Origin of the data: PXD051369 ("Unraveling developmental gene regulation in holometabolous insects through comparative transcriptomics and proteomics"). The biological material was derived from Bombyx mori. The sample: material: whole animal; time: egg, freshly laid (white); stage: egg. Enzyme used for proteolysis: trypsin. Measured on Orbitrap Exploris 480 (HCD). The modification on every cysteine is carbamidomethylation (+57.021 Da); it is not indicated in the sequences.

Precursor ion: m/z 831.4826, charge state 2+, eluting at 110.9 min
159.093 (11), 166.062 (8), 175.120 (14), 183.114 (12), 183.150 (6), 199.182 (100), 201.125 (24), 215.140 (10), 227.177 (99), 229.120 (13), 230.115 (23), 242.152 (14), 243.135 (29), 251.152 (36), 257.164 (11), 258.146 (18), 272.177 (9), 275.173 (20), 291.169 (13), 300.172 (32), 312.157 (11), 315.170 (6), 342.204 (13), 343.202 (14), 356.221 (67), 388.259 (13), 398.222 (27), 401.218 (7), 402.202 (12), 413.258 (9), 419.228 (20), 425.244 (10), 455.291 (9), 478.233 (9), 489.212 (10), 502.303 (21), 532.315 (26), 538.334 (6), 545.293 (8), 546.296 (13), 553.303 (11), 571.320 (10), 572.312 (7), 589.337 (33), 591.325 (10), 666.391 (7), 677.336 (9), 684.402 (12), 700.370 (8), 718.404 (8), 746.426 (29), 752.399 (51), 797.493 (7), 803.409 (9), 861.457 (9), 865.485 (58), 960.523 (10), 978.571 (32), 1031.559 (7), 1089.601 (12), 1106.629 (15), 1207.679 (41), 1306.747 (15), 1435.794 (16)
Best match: ILEVTQILYSNIQK 99%
Modified residues: none; Calculated mass: 1660.9400 Da; Precursor mass error: +6.4 ppm; Intensity explained: 68%; Precursor neutral mass: 1660.951 Da; Order taken from the database: Q13-K14
Annotation:
183.114: VT-H2O internal
199.182: a2
201.125: VT internal
215.140: LE-CO internal
227.177: b2
229.120: EV internal
230.115: TQ internal
242.152: QI internal
243.135: LE internal
257.164: y2-H2O
258.146: y2-NH3
275.173: y2
315.170: SNI internal
342.204: LEV internal
343.202: TQI internal
356.221: b3
388.259: y3
455.291: b4
478.233: LYSN internal
502.303: y4
571.320: y5-H2O
572.312: y5-NH3
589.337: y5
666.391: b6-H2O
684.402: b6
718.404: y12++
752.399: y6
865.485: y7
978.571: y8
1089.601: y9-NH3
1106.629: y9
1207.679: y10
1306.747: y11
1435.794: y12